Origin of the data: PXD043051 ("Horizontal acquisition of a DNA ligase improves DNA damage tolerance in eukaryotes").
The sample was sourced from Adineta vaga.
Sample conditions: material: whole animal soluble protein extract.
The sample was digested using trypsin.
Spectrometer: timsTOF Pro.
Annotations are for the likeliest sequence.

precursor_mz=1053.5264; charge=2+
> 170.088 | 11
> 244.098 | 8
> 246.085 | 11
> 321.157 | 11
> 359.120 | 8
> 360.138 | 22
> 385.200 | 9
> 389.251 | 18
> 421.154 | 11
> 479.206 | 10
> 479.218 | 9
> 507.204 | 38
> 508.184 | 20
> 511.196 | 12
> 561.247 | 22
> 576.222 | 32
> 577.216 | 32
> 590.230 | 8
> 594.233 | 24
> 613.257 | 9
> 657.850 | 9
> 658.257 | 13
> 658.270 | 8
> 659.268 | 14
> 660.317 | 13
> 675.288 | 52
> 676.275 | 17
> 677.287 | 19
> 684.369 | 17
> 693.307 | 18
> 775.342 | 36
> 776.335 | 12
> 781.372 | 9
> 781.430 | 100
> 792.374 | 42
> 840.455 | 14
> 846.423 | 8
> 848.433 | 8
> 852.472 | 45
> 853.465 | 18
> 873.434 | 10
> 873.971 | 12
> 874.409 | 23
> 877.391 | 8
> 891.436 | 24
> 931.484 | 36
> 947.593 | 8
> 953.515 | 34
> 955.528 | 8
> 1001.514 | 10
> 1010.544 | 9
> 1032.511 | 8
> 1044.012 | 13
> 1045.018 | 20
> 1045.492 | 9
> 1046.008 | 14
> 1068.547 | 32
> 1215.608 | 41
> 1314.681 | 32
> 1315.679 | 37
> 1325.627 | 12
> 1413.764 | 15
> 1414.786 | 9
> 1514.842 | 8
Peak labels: 389.251 y3 +TLR | 684.369 y6 +TGH | 781.430 y7 +P | 852.472 y8 +A | 953.515 y9 +T | 1068.547 y10 +D | 1215.608 y11 +F | 1314.681 y12 +V | 657.850 y12++ | 1413.764 y13 +V | 873.971 y16++ +FSV | 360.138 b3 +NMN | 507.204 b4 +F | 594.233 b5 +S | 693.307 b6 +V | 792.374 b7 +V | 891.436 b8 +V | 1325.627 b12 | 576.222 b5-H2O | 577.216 b5-NH3 | 675.288 b6-H2O | 676.275 b6-NH3 | 775.342 b7-NH3 | 873.434 b8-H2O | 874.409 b8-NH3 | 479.206 a4 | 1045.018 precursor-NH3++ | 1315.679 y12 isotope
Candidate: NMNFSVVVFDTAPTGHTLR
Conf.: high
Other possibilities: none close
Mods: none; Elemental formula: C93H144N26O28S; Calculated monoisotopic mass: 2105.0364 Da; Backbone bonds with an ion: 12 of 18; Neutral mass: 2105.038 Da